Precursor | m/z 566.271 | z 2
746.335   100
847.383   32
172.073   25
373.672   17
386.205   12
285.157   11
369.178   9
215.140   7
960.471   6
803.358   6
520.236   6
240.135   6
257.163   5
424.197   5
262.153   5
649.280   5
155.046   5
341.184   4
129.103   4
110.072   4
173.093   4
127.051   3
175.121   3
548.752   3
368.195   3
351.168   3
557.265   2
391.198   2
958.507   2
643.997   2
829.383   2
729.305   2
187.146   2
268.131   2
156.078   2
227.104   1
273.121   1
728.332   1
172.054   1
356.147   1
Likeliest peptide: GNITPEEESR, probability 99%
Modifications: none
Chemical formula: C45H74N14O20
Bond coverage: 8 of 9
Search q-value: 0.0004
From protein: Zinc transport system substrate-binding protein (SAMN02745219_02043, A0A1M6HM04)
Position in protein: 286-295
Precursor neutral mass: 1130.527 Da
Peptide ends: one end was not made by the enzyme
Stretches of unproven order: G1-N2
Fragment ions:
155.046 b2-NH3
172.073 b2
175.121 y1
187.146 internal IT-CO
215.140 internal IT
227.104 internal PE
257.163 a3
262.153 y2
268.131 b3-NH3
285.157 b3
356.147 internal PEE
368.195 b4-H2O
369.178 b4-NH3
373.672 y6 2+
386.205 b4
391.198 y3
424.197 y7 2+
520.236 y4
557.265 precursor-H2O 2+
649.280 y5
728.332 y6-H2O
729.305 y6-NH3
746.335 y6
847.383 y7
960.471 y8

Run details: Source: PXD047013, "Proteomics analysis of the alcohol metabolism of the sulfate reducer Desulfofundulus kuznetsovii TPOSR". The sample analysed here came from Desulfofundulus sp. TPOSR. Sample conditions: strain: TPOSR (DSM 110707); genome: GCF_011393055.1; material: cells; treatment: methanol (20 mM) as electron donor; time: mid-exponential phase. The proteins were cleaved with trypsin. The measurements used Orbitrap Exploris 480 as the mass spectrometer and HCD for fragmentation.